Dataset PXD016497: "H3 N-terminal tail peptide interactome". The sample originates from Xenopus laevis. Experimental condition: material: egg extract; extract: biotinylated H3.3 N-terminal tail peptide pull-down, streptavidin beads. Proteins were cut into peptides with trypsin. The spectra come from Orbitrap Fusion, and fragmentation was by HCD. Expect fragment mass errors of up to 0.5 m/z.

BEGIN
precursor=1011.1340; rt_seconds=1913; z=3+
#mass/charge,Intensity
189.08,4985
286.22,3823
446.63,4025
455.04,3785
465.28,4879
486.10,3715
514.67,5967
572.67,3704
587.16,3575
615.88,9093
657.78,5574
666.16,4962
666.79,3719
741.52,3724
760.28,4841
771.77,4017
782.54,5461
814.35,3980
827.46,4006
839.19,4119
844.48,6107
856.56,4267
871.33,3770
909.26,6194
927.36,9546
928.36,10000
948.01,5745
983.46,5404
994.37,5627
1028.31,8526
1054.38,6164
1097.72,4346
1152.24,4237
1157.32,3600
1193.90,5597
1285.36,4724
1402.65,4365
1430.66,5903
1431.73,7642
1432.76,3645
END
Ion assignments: 839.19 y9 | 1054.38 y11 +SQ | 286.22 b2 +RE | 486.10 b4 +VT | 814.35 b8 | 927.36 b9 +L | 1028.31 b10 +T | 514.67 b10^2 | 615.88 b12^2 +SD | 666.16 b13^2 +T | 1430.66 b14 +V | 928.36 b27^3
Putative peptide: REVTSGPSLTSDTVSTEETSQKGSTSEGSS
Conf.: fairly high
PTMs: none
Molecular formula: C119H199N35O57
Theoretical neutral mass: 3030.3749 Da
Precursor error: +1.7 ppm
Matched intensity: 37%
Bond coverage: 11 of 29
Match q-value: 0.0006
Protein match: MICOS complex subunit (apoo.L, Q6NUG2)
Taxon: Xenopus laevis